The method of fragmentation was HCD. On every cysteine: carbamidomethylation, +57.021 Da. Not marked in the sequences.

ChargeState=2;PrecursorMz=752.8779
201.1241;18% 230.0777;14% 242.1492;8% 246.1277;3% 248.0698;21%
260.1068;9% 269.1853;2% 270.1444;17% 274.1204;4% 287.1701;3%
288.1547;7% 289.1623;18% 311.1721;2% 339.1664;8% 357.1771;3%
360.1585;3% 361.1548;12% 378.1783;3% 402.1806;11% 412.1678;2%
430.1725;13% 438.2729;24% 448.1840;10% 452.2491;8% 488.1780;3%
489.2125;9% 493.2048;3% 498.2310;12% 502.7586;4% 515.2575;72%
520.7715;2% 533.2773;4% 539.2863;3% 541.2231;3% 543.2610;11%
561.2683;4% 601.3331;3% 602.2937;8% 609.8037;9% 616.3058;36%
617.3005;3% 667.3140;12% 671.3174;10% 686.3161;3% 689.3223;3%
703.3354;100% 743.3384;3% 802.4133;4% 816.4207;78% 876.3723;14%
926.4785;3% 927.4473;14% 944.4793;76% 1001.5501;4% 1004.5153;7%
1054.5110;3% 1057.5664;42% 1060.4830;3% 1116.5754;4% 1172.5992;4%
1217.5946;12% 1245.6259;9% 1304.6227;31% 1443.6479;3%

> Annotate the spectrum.
289.1623	y2
515.2575	y4
616.3058	y5
703.3354	y6
816.4207	y7
944.4793	y8
1057.5664	y9
1217.5946	y10
1304.6227	y11
201.1241	b2
288.1547	b3
448.1840	b4
561.2683	b5
689.3223	b6
802.4133	b7
498.2310	y4-NH3
686.3161	y6-NH3
926.4785	y8-H2O
927.4473	y8-NH3
520.7715	y9-NH3(2+)
270.1444	b3-H2O
430.1725	b4-H2O
543.2610	b5-H2O
671.3174	b6-H2O
533.2773	a5
242.1492	internal LQ
246.1277	internal CL-CO
248.0698	internal SC
274.1204	internal CL
361.1548	internal LSC
402.1806	internal CLQ
489.2125	internal SCLQ

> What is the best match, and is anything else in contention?
SLSCLQLSTPENR
Confidence: 99%

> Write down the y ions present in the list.
y2, y4, y5, y6, y7, y8, y9, y10 and y11.

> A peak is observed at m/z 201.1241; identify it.
The peak at m/z 201.1241 is the ion b2, which here means the first 2 residues (SL), charge 1+.